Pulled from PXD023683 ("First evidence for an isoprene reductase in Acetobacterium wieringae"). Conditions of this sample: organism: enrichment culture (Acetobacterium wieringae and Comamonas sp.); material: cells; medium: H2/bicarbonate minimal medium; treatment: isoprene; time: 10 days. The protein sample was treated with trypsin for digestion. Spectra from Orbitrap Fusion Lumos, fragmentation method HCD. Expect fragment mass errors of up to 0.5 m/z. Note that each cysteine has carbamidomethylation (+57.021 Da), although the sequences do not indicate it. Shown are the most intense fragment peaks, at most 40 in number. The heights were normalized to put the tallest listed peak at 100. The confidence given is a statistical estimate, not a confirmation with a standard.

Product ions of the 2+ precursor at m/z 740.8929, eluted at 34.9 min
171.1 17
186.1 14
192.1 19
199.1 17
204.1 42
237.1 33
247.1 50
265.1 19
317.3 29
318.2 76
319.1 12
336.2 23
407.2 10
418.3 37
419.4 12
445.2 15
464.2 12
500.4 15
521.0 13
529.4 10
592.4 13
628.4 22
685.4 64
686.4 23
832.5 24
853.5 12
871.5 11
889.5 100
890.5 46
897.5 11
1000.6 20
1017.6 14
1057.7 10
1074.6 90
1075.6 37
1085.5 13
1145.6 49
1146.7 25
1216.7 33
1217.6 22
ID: YTAAGQGFGPLTIGK
ID confidence: almost certain, 99%
Other candidates: none found
PTMs: none | Molecular formula: C68H105N17O20 | Theoretical neutral mass: 1479.7722 Da | Mass error: -0.6 ppm | Bond coverage: 11 of 14 | Observed mass: 1479.771 Da
Peak assignments:
- 889.5: y9
- 1074.6: y11
- 318.2: b3-H2O
- 685.4: y7
- 247.1: b2-H2O
- 1145.6: y12
- 890.5: y9 M+1
- 204.1: y2
- 418.3: y4
- 1075.6: y11 M+1
- 1216.7: y13
- 237.1: a2
- 317.3: y3
- 1146.7: y12 M+1
- 832.5: y8
- 686.4: y7 M+1
- 336.2: b3
- 1217.6: y13 M+1
- 628.4: y6
- 1000.6: y10-NH3
- 265.1: b2
- 500.4: y10-H2O^2+
- 445.2: y9^2+
- 186.1: y2-H2O
- 1017.6: y10
- 592.4: b6
- 464.2: b5
- 419.4: y4 M+1
- 853.5: b9
- 871.5: y9-H2O
- 407.2: b4
- 1057.7: y11-NH3